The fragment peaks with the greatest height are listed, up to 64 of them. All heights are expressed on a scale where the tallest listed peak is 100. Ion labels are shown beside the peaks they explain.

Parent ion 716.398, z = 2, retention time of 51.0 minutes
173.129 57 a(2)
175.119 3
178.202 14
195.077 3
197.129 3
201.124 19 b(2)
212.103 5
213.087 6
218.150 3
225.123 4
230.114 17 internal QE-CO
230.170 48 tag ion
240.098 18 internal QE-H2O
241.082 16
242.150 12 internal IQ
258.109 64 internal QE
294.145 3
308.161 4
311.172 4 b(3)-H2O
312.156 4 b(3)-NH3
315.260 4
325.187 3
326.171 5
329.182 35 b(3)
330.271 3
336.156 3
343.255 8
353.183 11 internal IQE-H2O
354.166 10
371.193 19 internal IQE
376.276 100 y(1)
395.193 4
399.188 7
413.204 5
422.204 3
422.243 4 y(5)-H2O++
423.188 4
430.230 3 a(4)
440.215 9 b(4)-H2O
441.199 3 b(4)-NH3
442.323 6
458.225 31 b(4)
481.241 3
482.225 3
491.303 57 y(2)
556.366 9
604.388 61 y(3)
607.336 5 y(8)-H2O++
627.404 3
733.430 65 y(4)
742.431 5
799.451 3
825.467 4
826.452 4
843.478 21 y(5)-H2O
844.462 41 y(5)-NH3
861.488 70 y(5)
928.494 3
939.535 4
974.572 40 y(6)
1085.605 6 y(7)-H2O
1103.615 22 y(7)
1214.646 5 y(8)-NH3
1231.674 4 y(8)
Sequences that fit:
1. SIQEIQELDK(tmt) - almost certain
Calculated mass: 1430.7820 Da; Bond coverage: 8 of 9; Protein match: Rho GDP-dissociation inhibitor 1 (Arhgdia, Q99PT1); Residues: 34-43; Observed mass: 1430.781 Da

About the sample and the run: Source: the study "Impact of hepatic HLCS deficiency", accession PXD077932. Source species: Mus musculus. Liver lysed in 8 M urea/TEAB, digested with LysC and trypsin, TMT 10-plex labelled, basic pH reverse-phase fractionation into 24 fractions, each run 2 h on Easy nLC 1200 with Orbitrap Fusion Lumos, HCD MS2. The sample: run type: fraction series; material: liver; genotype: Hlcs floxed; time: 24 h fasted; tmt mix: eGFP-injected control and iCre-injected Hlcs liver knockout; fraction: 8. Protease: trypsin. Instrument: Orbitrap Fusion Lumos, HCD.